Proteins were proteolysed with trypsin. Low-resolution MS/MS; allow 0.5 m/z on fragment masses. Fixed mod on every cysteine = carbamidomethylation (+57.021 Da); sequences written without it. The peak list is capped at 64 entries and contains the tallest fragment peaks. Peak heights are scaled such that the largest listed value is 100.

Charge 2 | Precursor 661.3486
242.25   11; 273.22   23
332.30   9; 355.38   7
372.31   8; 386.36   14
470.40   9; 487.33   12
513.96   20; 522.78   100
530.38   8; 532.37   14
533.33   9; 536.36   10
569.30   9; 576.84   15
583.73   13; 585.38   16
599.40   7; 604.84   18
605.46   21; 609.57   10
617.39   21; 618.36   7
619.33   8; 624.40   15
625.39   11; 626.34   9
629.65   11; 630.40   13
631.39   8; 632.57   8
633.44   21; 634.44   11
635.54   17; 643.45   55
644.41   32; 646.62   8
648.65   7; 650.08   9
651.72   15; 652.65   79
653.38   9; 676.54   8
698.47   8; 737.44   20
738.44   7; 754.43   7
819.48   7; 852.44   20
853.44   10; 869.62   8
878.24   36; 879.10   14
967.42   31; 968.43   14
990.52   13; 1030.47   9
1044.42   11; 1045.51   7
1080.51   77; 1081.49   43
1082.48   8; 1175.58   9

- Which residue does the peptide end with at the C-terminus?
  K, that is, lysine.

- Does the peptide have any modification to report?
  None.

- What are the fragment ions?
  332.30 (y3 +GQK), 624.40 (y5 +YE), 737.44 (y6 +I), 852.44 (y7 +D), 967.42 (y8 +D), 1080.51 (y9 +L), 604.84 (y10++ +K), 242.25 (b2 +LK), 355.38 (b3 +L), 470.40 (b4 +D), 585.38 (b5 +D), 698.47 (b6 +I), 990.52 (b8 +YE), 1175.58 (b10 +GQ), 1030.47 (b9-NH3), 652.65 (prec-H2O++), 738.44 (y6 M+1), 853.44 (y7 M+1), 968.43 (y8 M+1), 1081.49 (y9 M+1)

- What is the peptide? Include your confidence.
    LKLDDIYEGQK, probability 0.90

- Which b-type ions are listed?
  b2, b3, b4, b5, b6, b8 and b10.